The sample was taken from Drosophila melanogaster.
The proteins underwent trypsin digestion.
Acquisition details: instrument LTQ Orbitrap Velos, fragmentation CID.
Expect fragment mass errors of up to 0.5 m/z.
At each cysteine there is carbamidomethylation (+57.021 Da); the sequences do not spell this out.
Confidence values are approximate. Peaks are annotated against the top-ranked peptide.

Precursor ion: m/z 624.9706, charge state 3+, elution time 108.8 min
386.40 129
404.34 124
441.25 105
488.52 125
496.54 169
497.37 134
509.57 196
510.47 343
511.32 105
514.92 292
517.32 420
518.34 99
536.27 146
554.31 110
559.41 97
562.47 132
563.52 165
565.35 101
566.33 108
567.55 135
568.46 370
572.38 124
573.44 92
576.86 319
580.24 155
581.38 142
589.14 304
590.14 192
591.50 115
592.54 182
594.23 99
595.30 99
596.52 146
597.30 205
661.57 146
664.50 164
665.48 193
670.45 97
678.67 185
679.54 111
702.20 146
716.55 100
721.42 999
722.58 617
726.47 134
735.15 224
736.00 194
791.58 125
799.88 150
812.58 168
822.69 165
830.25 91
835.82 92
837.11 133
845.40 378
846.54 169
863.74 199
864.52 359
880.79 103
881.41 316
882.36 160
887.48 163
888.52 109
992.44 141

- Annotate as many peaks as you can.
  404.34 is y3, 517.32 is y4, 664.50 is y5, 721.42 is y6, 881.41 is y7, 441.25 is y7²⁺, 514.92 is y8²⁺, 572.38 is y9²⁺, 845.40 is b7, 992.44 is b8, 576.86 is b9²⁺, 799.88 is b13²⁺, 518.34 is y4+i, 846.54 is b7+i, 882.36 is y7+i

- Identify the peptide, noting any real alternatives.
  KVTNWTDFCGFLEQK
Reliability: 0.99

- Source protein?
  Bifunctional glutamate/proline--tRNA ligase (GluProRS, P28668), residues 1626 to 1640; it is shared, with other genes numbering 1.